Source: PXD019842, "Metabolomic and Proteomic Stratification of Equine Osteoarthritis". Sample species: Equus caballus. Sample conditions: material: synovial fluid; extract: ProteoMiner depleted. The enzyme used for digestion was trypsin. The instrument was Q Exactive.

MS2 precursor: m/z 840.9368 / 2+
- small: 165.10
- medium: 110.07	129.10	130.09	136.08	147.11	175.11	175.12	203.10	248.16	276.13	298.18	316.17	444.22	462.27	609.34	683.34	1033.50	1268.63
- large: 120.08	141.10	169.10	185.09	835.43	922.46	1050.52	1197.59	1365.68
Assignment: TTLPAFQSPEFSVTR
Assignment confidence: very strong, 99%
Molecular formula: C76H117N19O24; Precursor error: +4.3 ppm; Matched intensity: 89%; Source protein: Sorting nexin (SNX5, A0A3Q2GXN3); Location: 94-108; Organism: Equus caballus
Peak assignments:
120.08 → F immonium
141.10 → internal-PA-CO
169.10 → internal-PA
175.11 → a2
175.12 → y1
185.09 → b2-H2O
203.10 → b2
276.13 → internal-FQ
298.18 → b3-H2O
316.17 → internal-PAF
444.22 → internal-PAFQ
462.27 → y4
609.34 → y5
683.34 → y12(2+)
835.43 → y7
922.46 → y8
1033.50 → y9-NH3
1050.52 → y9
1197.59 → y10
1268.63 → y11
1365.68 → y12